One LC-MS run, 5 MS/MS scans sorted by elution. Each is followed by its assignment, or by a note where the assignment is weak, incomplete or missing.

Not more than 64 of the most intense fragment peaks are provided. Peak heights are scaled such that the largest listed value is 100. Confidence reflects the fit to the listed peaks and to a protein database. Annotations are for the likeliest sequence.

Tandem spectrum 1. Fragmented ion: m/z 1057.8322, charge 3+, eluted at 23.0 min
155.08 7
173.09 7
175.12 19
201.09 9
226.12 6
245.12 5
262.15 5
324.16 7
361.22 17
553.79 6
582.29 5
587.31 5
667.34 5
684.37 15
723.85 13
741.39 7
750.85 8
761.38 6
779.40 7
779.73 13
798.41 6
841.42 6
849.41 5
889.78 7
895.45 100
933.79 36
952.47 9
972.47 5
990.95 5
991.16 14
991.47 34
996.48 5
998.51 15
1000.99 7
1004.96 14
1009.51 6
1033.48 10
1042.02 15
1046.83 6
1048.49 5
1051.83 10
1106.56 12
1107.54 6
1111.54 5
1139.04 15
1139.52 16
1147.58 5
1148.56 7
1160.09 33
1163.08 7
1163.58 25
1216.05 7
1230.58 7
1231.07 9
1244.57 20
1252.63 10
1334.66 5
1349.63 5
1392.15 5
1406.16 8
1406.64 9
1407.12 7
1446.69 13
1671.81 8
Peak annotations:
175.12	y1
262.15	y2
361.22	y3
587.31	y5
684.37	y6
741.39	y7
798.41	y8
895.45	y9
952.47	y10
1009.51	y11
1106.56	y12
553.79	y12^2
1163.58	y13
582.29	y13^2
1349.63	y15
1446.69	y16
723.85	y16^2
1671.81	y18
998.51	y21^2
1042.02	y22^2
201.09	b2
750.85	b14^2
1004.96	b19^2
1033.48	b20^2
1139.04	b23^2
1216.05	b25^2
1244.57	b26^2
1406.16	b29^2
245.12	y2-17
667.34	y6-17
1111.54	y23-17^2
1160.09	y24-17^2
1252.63	y26-17^2
173.09	a2
1051.83	prec-18^3
155.08	int(PG)
226.12	int(QP)
324.16	int(PPE)
Interpretation: AEGDDYGQPRSPARPQPGEGPGGPGGPPEVSR
Confidence: 99%
Close rivals: -
Explained intensity: 67%; Observed mass: 3170.475 Da

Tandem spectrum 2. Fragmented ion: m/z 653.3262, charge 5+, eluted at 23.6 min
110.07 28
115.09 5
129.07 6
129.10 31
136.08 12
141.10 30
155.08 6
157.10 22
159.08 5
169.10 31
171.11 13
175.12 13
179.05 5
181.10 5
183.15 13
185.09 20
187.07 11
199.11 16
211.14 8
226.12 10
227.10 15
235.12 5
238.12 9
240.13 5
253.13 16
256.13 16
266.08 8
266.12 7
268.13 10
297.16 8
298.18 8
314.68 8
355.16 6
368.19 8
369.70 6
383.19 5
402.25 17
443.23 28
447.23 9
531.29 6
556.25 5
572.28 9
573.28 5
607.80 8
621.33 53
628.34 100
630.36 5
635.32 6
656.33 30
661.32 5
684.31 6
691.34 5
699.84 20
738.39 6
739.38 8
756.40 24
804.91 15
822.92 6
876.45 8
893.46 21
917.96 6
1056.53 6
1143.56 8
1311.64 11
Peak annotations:
175.12	y1
402.25	y4
531.29	y5
628.34	y6
314.68	y6^2
756.40	y7
893.46	y8
447.23	y8^2
1056.53	y9
1143.56	y10
572.28	y10^2
607.80	y11^2
1311.64	y12
656.33	y12^2
699.84	y13^2
804.91	y15^2
917.96	y17^2
169.10	b2
256.13	b3
738.39	y7-18
739.38	y7-17
369.70	y7-18^2
238.12	b3-18
141.10	a2
129.07	int(AG)
129.10	int(GV-28)
157.10	int(GV)
159.08	int(SA)
171.11	int(VA)
181.10	int(PT-18)
183.15	int(PL-28)
185.09	int(PS)
187.07	int(GE)
199.11	int(PT)
211.14	int(PL)
226.12	int(QP)
227.10	int(PE)
266.12	int(HQ)
298.18	int(PLS)
383.19	int(PSPT)
556.25	int(PASYH)
684.31	int(PASYHQ)
110.07	Imm-H
136.08	Imm-Y
Interpretation: APSPTSSAGEEGTKKPEPLSPASYHQPEGVAR
Confidence: 90%
Close rivals: -
Explained intensity: 77%; Observed mass: 3261.595 Da

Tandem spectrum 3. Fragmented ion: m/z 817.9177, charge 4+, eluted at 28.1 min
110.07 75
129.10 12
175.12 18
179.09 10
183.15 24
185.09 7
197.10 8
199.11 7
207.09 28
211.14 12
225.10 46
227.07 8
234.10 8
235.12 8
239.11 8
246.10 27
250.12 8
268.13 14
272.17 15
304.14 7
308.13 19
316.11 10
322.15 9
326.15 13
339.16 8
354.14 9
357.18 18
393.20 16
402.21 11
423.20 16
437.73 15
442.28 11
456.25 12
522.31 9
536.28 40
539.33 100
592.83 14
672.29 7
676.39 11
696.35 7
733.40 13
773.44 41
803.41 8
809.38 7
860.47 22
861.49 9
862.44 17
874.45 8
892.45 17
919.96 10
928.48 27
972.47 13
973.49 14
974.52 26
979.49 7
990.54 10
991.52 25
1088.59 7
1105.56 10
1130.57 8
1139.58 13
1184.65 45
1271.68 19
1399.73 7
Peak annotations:
175.12	y1
442.28	y4
539.33	y5
676.39	y6
773.44	y7
860.47	y8
974.52	y9
1184.65	y11
592.83	y11^2
1271.68	y12
1399.73	y13
928.48	y18^2
1139.58	y22^2
225.10	b2
326.15	b3
423.20	b4
536.28	b5
892.45	b9
991.52	b10
1088.59	b11
522.31	y5-17
919.96	y18-17^2
1130.57	y22-18^2
207.09	b2-18
308.13	b3-18
803.41	b8-18
402.21	b8-18^2
874.45	b9-18
437.73	b9-18^2
197.10	a2
183.15	int(PL-28)
185.09	int(PS)
199.11	int(TP)
211.14	int(PL)
235.12	int(PH)
239.11	int(HT)
304.14	int(PSH-18)
322.15	int(PSH)
357.18	int(PSTA)
456.25	int(PSTAV)
110.07	Imm-H
Interpretation: HSTPLPSTAVPSHTPGSSQQSPLNSPHPGPIR
Confidence: 99%
Close rivals: -
Explained intensity: 76%; Observed mass: 3267.642 Da

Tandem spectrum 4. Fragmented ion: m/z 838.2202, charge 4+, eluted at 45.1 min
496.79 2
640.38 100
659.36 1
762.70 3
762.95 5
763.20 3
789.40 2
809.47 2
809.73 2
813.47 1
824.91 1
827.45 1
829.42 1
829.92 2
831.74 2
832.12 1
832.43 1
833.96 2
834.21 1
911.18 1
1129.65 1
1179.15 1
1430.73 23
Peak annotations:
762.95	y28^4
1430.73	b14
1179.15	b23^2
833.96	prec-17^4
763.20	y28^4 iso1
834.21	prec-17^4 iso1
Interpretation: DADSGVRPLPPLPDPGVRPLPPLPEELPRPR
Confidence: 60%
Close rivals: anything else (prob. 40%)
Observed mass: 3348.852 Da

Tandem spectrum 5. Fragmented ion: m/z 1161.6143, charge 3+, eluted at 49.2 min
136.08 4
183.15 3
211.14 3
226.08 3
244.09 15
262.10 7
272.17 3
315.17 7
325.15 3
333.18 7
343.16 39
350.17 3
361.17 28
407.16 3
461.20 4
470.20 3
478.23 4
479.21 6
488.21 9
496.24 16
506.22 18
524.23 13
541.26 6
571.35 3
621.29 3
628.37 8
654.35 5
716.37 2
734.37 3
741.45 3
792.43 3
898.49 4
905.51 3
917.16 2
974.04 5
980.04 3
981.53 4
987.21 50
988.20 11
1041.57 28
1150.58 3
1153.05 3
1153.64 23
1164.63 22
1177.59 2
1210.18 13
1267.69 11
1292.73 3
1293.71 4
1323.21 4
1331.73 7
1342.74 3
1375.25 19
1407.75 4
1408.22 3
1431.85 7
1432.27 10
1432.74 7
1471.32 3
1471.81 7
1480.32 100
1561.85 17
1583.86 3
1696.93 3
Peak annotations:
571.35	y5
628.37	y6
741.45	y7
1164.63	y10
1292.73	y11
1583.86	y13
792.43	y13^2
1696.93	y14
905.51	y15^2
974.04	y16^2
1153.64	y19^2
1210.18	y20^2
1267.69	y21^2
1331.73	y22^2
1375.25	y23^2
1480.32	y25^2
1561.85	y26^2
262.10	b3
361.17	b4
524.23	b5
621.29	b6
734.37	b7
1177.59	b11
1323.21	y22-17^2
1471.32	y25-18^2
1471.81	y25-17^2
244.09	b3-18
343.16	b4-18
506.22	b5-18
716.37	b7-18
333.18	a4
496.24	a5
183.15	int(PL-28)
211.14	int(PL)
350.17	int(SVY)
541.26	int(PLSQD)
654.35	int(PLSQDL)
136.08	Imm-Y
Interpretation: SSSVYPLSQDLPYVHIIYQKPYYLGPVVEK
Confidence: 99%
Close rivals: -
Explained intensity: 70%; Observed mass: 3481.821 Da

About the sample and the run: The method of fragmentation was HCD. The peptides are synthetic standards.